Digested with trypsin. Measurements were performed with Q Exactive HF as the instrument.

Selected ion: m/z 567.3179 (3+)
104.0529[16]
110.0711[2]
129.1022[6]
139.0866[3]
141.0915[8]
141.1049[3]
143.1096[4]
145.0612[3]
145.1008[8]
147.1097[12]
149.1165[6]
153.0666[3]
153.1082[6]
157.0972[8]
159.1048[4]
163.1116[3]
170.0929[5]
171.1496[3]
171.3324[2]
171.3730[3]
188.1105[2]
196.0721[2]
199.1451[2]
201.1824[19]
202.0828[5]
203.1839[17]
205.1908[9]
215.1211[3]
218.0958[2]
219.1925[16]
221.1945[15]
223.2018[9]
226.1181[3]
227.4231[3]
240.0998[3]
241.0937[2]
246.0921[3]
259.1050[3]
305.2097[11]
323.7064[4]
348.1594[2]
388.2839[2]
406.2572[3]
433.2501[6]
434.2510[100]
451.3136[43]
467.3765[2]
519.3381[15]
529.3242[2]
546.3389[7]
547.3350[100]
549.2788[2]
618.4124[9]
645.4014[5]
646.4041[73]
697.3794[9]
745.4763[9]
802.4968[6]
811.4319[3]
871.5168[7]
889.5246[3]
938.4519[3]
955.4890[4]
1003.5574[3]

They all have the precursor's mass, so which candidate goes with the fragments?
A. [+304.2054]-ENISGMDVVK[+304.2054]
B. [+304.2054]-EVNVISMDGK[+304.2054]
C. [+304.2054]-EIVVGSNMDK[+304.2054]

Answer: C ([+304.2054]-EIVVGSNMDK[+304.2054]).

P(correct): 99%
Assigned peaks: y(1) (451.31), y(3) (697.38), y(4) (811.43), y(6) (955.49), b(1) (434.25), b(2) (547.34), b(3) (646.40), b(4) (745.48), b(5) (802.50), b(6) (889.52), b(7) (1003.56), y(6)-NH3 (938.45), b(2)-H2O (529.32), b(6)-H2O (871.52), a(1) (406.26), a(2) (519.34), a(3) (618.41), int(VG-CO) (129.10), int(GS) (145.06), int(VG) (157.10), int(VV-CO) (171.15), int(VV) (199.15), int(SN) (202.08), immonium M (104.05), intact tag (305.21)